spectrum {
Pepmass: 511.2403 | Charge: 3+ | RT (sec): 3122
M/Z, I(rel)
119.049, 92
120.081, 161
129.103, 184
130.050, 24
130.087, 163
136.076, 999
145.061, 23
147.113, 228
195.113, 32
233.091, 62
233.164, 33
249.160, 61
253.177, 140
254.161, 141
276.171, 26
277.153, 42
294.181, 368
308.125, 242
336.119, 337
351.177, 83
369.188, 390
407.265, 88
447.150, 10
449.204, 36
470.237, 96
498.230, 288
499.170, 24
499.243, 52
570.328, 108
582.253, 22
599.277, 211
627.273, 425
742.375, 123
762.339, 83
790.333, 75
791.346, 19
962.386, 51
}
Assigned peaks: 147.113 [y1 +K]; 294.181 [y2 +F]; 407.265 [y3 +L]; 570.328 [y4 +Y]; 742.375 [y5 +D[Carbamidomethyl]]; 254.161 [b2 +RP]; 369.188 [b3 +D]; 498.230 [b4 +E]; 627.273 [b5 +E]; 790.333 [b6 +Y]; 962.386 [b7 +D[Carbamidomethyl]]; 129.103 [y1-H2O]; 130.087 [y1-NH3]; 276.171 [y2-H2O]; 277.153 [y2-NH3]; 351.177 [b3-H2O]; 470.237 [a4]; 599.277 [a5]; 762.339 [a6]; 308.125 [int YD[Carbamidomethyl]-CO]; 336.119 [int YD[Carbamidomethyl]]; 449.204 [int D[Carbamidomethyl]YL]; 120.081 [imm F]; 136.076 [imm Y]
Best match: RPDEEYD[Carbamidomethyl]YLFK [0.90]
Mods: carbamidomethylation on D7; Formula: C70H98N16O23; Error: -0.0 ppm; Intensity explained: 89%; Bonds covered: 9 of 10; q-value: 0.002; Measured neutral mass: 1530.699 Da; Residues the ladder does not order: R1-P2

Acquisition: The sample material stems from Arabidopsis thaliana. Conditions of this sample: strain: Col-0; material: roots; treatment: naphthyl acetic acid; dose: 5 µM; time: 3 days after treatment (17 days growth); medium: 0.3x Murashige and Skoog, 1% sucrose, liquid; extract: anti-GFP co-immunoprecipitation of crosslinked microsomes. The sample was digested using trypsin. Measurements were performed with Q Exactive as the instrument.